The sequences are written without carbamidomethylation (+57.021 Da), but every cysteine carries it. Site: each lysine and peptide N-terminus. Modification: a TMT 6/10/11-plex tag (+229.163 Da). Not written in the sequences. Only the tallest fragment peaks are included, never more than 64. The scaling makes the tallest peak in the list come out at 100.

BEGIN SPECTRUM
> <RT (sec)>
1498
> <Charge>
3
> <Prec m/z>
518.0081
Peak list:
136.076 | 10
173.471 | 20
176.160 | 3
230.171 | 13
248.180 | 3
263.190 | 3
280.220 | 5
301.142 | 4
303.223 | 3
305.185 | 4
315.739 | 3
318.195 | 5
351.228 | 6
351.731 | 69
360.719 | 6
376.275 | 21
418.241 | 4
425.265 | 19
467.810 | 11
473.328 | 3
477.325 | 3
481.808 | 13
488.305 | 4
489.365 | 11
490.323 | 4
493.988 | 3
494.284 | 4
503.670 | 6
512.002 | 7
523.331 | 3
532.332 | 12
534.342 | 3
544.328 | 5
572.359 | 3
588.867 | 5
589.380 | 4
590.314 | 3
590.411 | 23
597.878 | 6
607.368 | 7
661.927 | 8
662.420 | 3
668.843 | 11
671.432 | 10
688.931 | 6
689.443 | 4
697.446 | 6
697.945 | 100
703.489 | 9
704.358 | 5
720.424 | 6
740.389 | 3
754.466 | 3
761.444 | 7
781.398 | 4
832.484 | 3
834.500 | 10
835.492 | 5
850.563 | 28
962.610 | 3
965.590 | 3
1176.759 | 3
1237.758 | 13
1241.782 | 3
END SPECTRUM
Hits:
1) KDFITLK, 0.99
PTMs: only the fixed ones; Elemental formula: C65[13C]12H129N12[15N]3O17; Calculated mass: 1551.0005 Da; Error: +1.3 ppm; Share of listed intensity explained: 40%; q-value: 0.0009; Protein match: DNA-directed RNA polymerase subunit beta'' (rpoC2, Q7PCJ6); Taxon: Chlamydomonas reinhardtii; Precursor neutral mass: 1551.002 Da; Order not shown by the fragments: none
Fragment matches: cleaved tag = 230.171, b2^2 = 351.731, y1 = 376.275, b3^2 = 425.265, b4^2 = 481.808, y2 = 489.365, precursor-H2O^3 = 512.002, b5-H2O^2 = 523.331, b5^2 = 532.332, b6^2 = 588.867, y3 = 590.411, y4 = 703.489, y5 = 850.563, b4 = 962.610, y6 = 965.590

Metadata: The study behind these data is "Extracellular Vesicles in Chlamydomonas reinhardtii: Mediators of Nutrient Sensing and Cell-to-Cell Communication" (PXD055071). Source species: Chlamydomonas reinhardtii. Sample details: material: extracellular vesicles from culture medium. Proteins were proteolysed with trypsin. Spectra were acquired by HCD fragmentation; the instrument was Orbitrap Fusion.